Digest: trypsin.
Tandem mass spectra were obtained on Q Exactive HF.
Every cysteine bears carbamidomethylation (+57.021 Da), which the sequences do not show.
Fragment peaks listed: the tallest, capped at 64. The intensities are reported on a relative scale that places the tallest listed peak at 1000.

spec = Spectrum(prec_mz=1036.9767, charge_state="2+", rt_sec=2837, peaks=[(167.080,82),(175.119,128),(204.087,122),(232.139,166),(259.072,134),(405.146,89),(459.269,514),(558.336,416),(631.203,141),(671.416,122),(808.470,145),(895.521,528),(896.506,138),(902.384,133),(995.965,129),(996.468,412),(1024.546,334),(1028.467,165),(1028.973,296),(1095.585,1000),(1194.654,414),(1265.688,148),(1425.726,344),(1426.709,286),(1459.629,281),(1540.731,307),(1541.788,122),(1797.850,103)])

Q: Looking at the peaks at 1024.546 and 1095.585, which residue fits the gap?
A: With a residue mass of 71.037, alanine (A) matches the gap of 71.039.

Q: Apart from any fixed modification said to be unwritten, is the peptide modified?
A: Yes, report oxidation on M2.

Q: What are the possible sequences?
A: QM[Oxidation]EQDCAVAESHLVNIGR
Probability: 0.99

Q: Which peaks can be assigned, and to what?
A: {"1095.585": "y10", "895.521": "y8", "459.269": "y4", "558.336": "y5", "1194.654": "y11", "1425.726": "y13", "1024.546": "y9", "1540.731": "y14", "1028.973": "parent-NH3²⁺+i", "232.139": "y2", "1028.467": "parent-NH3²⁺", "1265.688": "y12", "808.470": "y7", "631.203": "b5-NH3", "259.072": "b2-NH3", "175.119": "y1", "671.416": "y6", "1797.850": "y16", "405.146": "b3"}

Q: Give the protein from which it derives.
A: F-actin-capping protein subunit beta (DPMN_120165, A0A9D4GMS8), residues 196 to 213.

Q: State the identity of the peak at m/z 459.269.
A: At m/z 459.269: y4, corresponding to the last 4 residues (NIGR), charge 1+.